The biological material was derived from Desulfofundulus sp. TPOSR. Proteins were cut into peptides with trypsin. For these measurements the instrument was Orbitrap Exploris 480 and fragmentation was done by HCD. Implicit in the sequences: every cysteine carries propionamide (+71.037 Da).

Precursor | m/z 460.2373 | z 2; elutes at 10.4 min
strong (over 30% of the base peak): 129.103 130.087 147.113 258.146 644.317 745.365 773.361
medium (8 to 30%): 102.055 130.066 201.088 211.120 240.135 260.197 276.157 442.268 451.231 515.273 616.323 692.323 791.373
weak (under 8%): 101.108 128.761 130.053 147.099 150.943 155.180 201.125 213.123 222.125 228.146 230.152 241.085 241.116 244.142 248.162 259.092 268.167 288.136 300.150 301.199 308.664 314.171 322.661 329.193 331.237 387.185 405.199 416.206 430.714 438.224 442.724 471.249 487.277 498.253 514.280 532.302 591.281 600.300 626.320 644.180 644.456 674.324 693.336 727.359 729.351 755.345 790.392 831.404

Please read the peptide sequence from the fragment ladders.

Precursor neutral mass is 918.460 Da (m/z 460.2373, charge state 2+).

The y ions, taken from the C-terminus, build up from water plus a proton (19.018):
y1 147.113: +128.095 = K
y2 276.157: +129.044 = E
y3 405.199: +129.042 = E
y4 591.281: +186.082 = W
y5 692.323: +101.042 = T
Gap between the last y ion and the whole peptide (MH+): 227.14 = a gap consistent with A + R, or K + V, or L/I + N, or Q + V

b ions read from the N-terminal end; the starting point is a proton (1.007):
b2 228.146: +227.139 = a gap consistent with A + R, or L/I + N, or Q + V
b3 329.193: +101.047 = T
b4 515.273: +186.080 = W
b5 644.317: +129.044 = E
b6 773.361: +129.044 = E
From the last b ion up to MH+ less water: 128.10 = K

What the steps support is <gap 227.139>TWEEK; they leave the rest open.

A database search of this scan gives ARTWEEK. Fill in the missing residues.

Gap 227.139 -> AR (227.138)
Calculated mass 918.456 Da; observed 918.460 Da.

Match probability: 98%
Labelled peaks: immonium K 101.108 | immonium E 102.055 | y1-H2O 129.103 | y1-NH3 130.087 | y1 147.113 | b2-NH3 211.120 | b2 228.146 | y2-H2O 258.146 | int EE 259.092 | y2 276.157 | int TW 288.136 | a3 301.199 | b5++ 322.661 | b3 329.193 | b6++ 387.185 | y3 405.199 | y6-NH3++ 416.206 | p-H2O++ 451.231 | a4 487.277 | b4-NH3 498.253 | b4 515.273 | y4 591.281 | a5 616.323 | b5 644.317 | y5-H2O 674.324 | y5 692.323 | a6 745.365 | b6-H2O 755.345 | b6 773.361 | y6-NH3 831.404